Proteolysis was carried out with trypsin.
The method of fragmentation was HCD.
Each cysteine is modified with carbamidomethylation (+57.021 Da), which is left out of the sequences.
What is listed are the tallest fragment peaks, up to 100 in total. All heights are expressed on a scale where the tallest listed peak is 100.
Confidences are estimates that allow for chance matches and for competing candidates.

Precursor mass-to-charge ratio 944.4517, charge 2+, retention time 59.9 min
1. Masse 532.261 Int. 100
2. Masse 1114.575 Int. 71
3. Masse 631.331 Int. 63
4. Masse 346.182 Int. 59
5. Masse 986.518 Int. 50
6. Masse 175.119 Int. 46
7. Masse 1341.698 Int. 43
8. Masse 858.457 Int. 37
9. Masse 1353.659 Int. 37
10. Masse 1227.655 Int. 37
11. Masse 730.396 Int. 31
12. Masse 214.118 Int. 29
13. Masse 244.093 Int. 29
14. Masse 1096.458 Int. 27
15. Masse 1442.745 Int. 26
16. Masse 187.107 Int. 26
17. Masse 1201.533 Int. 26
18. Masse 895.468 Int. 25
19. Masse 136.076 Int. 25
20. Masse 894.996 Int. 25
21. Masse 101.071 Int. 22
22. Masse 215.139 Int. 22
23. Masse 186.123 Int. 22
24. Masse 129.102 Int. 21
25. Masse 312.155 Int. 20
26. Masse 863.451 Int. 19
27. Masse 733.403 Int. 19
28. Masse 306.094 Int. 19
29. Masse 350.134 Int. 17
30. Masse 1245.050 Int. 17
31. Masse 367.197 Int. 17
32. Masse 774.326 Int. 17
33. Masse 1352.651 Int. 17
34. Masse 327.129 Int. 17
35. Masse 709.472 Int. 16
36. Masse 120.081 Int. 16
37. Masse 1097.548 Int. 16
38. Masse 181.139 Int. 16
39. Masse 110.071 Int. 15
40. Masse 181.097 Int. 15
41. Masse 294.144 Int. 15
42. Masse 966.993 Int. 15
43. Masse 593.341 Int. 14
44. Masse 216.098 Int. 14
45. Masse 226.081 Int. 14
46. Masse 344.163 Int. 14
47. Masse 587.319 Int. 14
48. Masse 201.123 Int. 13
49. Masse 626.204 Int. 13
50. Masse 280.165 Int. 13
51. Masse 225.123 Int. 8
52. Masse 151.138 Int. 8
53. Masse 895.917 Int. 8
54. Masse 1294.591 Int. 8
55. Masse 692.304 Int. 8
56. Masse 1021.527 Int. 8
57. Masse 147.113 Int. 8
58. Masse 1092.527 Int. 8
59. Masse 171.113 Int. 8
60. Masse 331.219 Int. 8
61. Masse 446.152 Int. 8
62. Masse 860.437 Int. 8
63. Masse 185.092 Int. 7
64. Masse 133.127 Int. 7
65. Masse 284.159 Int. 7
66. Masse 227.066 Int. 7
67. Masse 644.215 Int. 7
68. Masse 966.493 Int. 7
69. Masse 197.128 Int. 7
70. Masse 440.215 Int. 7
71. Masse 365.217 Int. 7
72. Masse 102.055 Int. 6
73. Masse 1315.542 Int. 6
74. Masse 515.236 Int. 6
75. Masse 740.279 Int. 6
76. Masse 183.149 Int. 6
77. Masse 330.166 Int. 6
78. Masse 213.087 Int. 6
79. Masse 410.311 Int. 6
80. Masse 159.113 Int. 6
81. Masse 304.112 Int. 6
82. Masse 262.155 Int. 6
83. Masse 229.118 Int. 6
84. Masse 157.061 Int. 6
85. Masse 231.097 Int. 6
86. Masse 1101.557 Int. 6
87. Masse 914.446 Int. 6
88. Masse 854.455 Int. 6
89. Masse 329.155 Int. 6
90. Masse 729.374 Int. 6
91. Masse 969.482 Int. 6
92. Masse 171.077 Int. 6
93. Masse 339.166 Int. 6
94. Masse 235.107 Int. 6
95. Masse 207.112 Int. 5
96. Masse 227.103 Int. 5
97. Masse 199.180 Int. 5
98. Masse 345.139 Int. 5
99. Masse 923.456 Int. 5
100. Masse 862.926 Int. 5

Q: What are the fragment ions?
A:
m/z 175.119: y1+
m/z 346.182: y3+
m/z 532.261: y4+
m/z 631.331: y5+
m/z 730.396: y6+
m/z 858.457: y7+
m/z 986.518: y8+
m/z 1114.575: y9+
m/z 1227.655: y10+
m/z 1341.698: y11+
m/z 1442.745: y12+
m/z 446.152: b4+
m/z 774.326: b7+
m/z 329.155: y3-NH3+
m/z 515.236: y4-NH3+
m/z 969.482: y8-NH3+
m/z 1097.548: y9-NH3+
m/z 644.215: b6-NH3+
m/z 327.129: int. NET-H2O
m/z 345.139: int. NET
m/z 101.071: immonium Q
m/z 102.055: immonium E

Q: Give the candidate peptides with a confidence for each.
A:
- SDNETNLQQQVVWGNR (0.99)

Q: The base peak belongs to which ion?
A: Identity of m/z 532.261: y4+ - the last 4 residues (WGNR), charge 1+.

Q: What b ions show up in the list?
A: b4 and b7.

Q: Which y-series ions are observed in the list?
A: y1, y3, y4, y5, y6, y7, y8, y9, y10, y11 and y12.